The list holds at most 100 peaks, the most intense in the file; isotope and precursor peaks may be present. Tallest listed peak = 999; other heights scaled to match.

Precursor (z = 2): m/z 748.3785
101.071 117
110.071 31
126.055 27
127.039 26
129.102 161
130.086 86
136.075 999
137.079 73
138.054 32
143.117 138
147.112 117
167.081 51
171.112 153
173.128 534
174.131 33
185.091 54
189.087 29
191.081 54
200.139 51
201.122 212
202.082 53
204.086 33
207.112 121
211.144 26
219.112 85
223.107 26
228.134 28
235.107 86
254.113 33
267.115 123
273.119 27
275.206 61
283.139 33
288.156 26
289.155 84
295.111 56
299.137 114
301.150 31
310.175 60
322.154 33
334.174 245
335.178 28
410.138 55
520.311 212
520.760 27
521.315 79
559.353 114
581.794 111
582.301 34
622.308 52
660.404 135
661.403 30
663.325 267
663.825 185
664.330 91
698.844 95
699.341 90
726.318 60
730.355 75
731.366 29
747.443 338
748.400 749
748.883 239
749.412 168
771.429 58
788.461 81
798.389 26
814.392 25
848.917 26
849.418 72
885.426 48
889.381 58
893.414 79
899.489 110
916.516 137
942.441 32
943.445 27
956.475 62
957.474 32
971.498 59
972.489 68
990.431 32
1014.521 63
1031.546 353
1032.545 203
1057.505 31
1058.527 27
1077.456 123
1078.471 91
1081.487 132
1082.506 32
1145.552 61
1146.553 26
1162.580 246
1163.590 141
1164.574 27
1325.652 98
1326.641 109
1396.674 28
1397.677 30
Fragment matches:
* 147.112 = y1+
* 275.206 = y2+
* 559.353 = y5+
* 660.404 = y6+
* 788.461 = y7+
* 916.516 = y8+
* 1031.546 = y9+
* 1162.580 = y10+
* 581.794 = y10++
* 1325.652 = y11+
* 663.325 = y11++
* 1396.674 = y12+
* 698.844 = y12++
* 171.112 = b2+
* 334.174 = b3+
* 129.102 = y1-H2O+
* 130.086 = y1-NH3+
* 771.429 = y7-NH3+
* 899.489 = y8-NH3+
* 1014.521 = y9-NH3+
* 1145.552 = y10-NH3+
* 143.117 = a2+
* 200.139 = int(NL-CO)
* 207.112 = int(AY-CO)
* 228.134 = int(NL)
* 235.107 = int(AY)
* 267.115 = int(YM-CO)
* 273.119 = int(TGN)
* 295.111 = int(YM)
* 410.138 = int(YMD)
* 101.071 = Q immonium
* 136.075 = Y immonium
* 137.079 = Y immonium M+1
* 335.178 = b3+ M+1
* 582.301 = y10++ M+1
* 661.403 = y6+ M+1
* 663.825 = y11++ M+1
* 664.330 = y11++ M+2
* 699.341 = y12++ M+1
* 1032.545 = y9+ M+1
* 1146.553 = y10-NH3+ M+1
* 1163.590 = y10+ M+1
* 1397.677 = y12+ M+1
Assignment: VAYMDQQTGNLKK (confidence 0.99)
Mods: none
Chemical formula: C64H106N18O21S
Calculated mass: 1494.7501 Da
Error: -5.1 ppm
Matched intensity: 53%

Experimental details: The sample was prepared from Homo sapiens. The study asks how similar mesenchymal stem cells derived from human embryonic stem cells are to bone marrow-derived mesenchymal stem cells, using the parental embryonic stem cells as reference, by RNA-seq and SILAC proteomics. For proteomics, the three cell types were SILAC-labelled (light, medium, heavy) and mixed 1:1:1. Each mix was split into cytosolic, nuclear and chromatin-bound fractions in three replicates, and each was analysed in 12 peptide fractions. Sample conditions: material: cultured cells; method: SILAC triplex (light, medium, heavy), Q Exactive HCD DDA; mixed cell types: embryonic stem cells, embryonic stem cell-derived MSC, bone marrow-derived MSC; extract: cytosolic protein fraction; fraction: 11. Fragmentation was carried out by HCD.